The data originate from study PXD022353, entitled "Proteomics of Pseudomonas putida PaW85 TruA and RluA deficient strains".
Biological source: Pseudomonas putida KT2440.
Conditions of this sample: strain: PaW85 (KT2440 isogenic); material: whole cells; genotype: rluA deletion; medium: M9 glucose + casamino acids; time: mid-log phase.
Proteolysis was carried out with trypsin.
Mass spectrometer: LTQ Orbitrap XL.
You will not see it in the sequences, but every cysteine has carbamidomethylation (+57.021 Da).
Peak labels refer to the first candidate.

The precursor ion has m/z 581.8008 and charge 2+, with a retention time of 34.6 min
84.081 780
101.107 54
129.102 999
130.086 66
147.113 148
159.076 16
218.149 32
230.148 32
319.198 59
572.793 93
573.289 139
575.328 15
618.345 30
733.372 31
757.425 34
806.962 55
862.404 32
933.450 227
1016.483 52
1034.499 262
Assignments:
y1-H2O	129.102
immonium K-NH3	84.081
y10	1034.499
y9	933.450
y1	147.113
precursor-NH3²⁺	573.289
precursor-H2O²⁺	572.793
y1-NH3	130.086
y3	319.198
a1	101.107
b10	1016.483
y2	218.149
b2	230.148
y7	733.372
y6	618.345
Call: KTAEDVAETAK
Confidence: 99%
Close rivals: none
Mods: none
Formula: C48H83N13O20
Error: -0.6 ppm
Cleavages seen: 7 of 10
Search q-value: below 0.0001
Protein: Polyhydroxyalkanoate granule-associated protein GA2 (PP_5007, Q88D21)
Position in protein: 60-70
Observed mass: 1161.587 Da